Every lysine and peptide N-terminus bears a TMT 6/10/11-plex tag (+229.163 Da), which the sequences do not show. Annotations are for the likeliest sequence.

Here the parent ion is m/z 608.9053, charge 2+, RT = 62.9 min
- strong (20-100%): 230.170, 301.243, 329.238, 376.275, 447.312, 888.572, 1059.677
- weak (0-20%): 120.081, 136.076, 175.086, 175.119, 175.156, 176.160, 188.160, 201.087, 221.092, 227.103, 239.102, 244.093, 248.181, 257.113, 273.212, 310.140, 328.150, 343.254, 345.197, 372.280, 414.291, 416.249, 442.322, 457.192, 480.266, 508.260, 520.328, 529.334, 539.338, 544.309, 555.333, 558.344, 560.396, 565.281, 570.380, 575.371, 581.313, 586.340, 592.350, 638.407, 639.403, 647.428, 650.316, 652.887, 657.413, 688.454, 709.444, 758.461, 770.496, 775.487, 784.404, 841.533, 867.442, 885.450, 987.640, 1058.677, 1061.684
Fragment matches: y1 +K (376.275); y2 +A (447.312); y3 +I (560.396); y4 +S (647.428); y5 +Q (775.487); y6 +L (888.572); b1 +V (329.238); b2 +L (442.322); b3 +Q (570.380); b4 +S (657.413); b5 +I (770.496); b6 +A (841.533); y5-17 (758.461); b4-18 (639.403); a1 (301.243); whole tag (230.170)
Proposed peptide: VLQSIAK
Reliability: 0.99
Chemical formula: C50[13C]8H103N11[15N]2O14
Calculated mass: 1215.7957 Da
Bond coverage: 6 of 6
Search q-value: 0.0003
Measured neutral mass: 1215.796 Da
Stretches of unproven order: none

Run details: Sample species: Drosophila melanogaster. Recorded for this sample: run type: fraction series; strain: w1118; material: thorax (skeletal muscle), male; mixed conditions: age 1 week and 8 weeks; fraction: 10. Proteolysis: trypsin. Instrument used: Orbitrap Fusion. Fragmentation used: HCD.